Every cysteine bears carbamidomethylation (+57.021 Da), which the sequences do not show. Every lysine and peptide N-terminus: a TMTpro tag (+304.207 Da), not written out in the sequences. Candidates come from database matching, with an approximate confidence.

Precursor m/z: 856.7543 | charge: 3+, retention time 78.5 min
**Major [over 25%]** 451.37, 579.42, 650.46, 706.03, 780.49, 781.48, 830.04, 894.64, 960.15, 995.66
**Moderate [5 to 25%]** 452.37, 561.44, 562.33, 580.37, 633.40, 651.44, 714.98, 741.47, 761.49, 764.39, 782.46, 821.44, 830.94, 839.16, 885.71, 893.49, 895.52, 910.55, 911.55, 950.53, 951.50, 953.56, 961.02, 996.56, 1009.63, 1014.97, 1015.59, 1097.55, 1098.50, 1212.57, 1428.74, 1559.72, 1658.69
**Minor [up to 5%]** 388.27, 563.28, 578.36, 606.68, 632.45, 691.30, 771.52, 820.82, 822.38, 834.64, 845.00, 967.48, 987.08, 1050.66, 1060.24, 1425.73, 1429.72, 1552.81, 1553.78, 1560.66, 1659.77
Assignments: y1 (451.37) | y1 iso1 (452.37) | y2-H2O (561.44) | y2 (579.42) | y2 iso1 (580.37) | y3-H2O (632.45) | y3-NH3 (633.40) | y3 (650.46) | y3 iso1 (651.44) | b4-NH3 (691.30) | b10-H2O 2+ (706.03) | b10 2+ (714.98) | y4-NH3 (764.39) | b11-H2O 2+ (771.52) | b11 2+ (780.49) | y4 (781.48) | y4 iso1 (782.46) | b5 (821.44) | b5 iso1 (822.38) | b12 2+ (830.04) | y5-NH3 (893.49) | b13 2+ (894.64) | y5 (910.55) | y5 iso1 (911.55) | b6 (950.53) | b6 iso1 (951.50) | b14 2+ (960.15) | b15 2+ (995.66) | y6 (1009.63) | b16-H2O 2+ (1050.66) | b7 (1097.55) | b7 iso1 (1098.50) | b8 (1212.57) | b10 (1428.74) | b10 iso1 (1429.72) | b11 (1559.72) | b11 iso1 (1560.66) | b12 (1658.69) | b12 iso1 (1659.77)
Sequence: DNSSLEFDSEMVEMAQK (prob. 99%)
Calculated monoisotopic mass: 2567.2381 Da
Precursor mass error: +1.2 ppm
Share of listed intensity explained: 80%
Bonds covered: 11 of 16
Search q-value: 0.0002
Source protein: BBSome complex member BBS4 (BBS4, Q96RK4)
Protein's organism: Homo sapiens
Neutral mass: 2567.241 Da
Stretches of unproven order: D1-L5, S9-E10

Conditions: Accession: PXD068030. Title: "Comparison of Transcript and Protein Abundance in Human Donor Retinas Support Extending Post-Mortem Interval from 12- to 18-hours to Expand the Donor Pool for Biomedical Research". Taxonomy: Homo sapiens. The sample: material: retina (macular punch inferior to fovea); mixed in multiplex: post-mortem interval 12 h and 18 h, 7 donors; fraction: high pH fraction 21% acetonitrile. enzyme=trypsin. Mass spectrometer Orbitrap Eclipse, fragmentation CID. The fragment scans are low resolution (about ±0.5 m/z).